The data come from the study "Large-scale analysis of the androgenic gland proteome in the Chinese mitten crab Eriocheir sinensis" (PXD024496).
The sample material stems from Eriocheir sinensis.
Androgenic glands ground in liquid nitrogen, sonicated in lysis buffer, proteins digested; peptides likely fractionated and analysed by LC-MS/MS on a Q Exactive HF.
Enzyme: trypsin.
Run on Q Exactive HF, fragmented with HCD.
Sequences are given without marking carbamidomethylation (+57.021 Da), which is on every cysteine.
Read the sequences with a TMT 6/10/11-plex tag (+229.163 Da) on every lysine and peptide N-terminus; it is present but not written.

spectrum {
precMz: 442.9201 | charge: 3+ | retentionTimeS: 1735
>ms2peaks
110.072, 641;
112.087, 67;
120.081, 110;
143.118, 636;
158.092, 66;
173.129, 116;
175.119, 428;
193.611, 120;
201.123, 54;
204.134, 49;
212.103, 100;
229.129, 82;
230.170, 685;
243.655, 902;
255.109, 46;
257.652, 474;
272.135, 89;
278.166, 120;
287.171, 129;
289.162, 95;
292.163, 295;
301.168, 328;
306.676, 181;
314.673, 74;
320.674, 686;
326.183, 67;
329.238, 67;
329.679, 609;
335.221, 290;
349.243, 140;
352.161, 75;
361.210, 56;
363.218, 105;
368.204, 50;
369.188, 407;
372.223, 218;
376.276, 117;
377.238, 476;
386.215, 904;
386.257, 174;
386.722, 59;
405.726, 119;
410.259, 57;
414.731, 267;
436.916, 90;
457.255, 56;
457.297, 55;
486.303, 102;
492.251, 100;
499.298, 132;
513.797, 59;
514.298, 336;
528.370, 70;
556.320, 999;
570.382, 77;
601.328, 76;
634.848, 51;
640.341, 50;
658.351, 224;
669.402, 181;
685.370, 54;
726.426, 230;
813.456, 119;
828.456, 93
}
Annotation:
175.119 y1 +R
486.303 y4 +TLP
243.655 y4(2+)
287.171 y5(2+) +S
828.456 y8 +GTP
414.731 y8(2+)
158.092 y1-NH3
278.166 y5-H2O(2+)
405.726 y8-H2O(2+)
436.916 precursor-H2O(3+)
112.087 immonium R-NH3
230.170 cleaved tag
Best hit: ATPGTPSTLPR - 75%
Precursor neutral mass: 1325.738 Da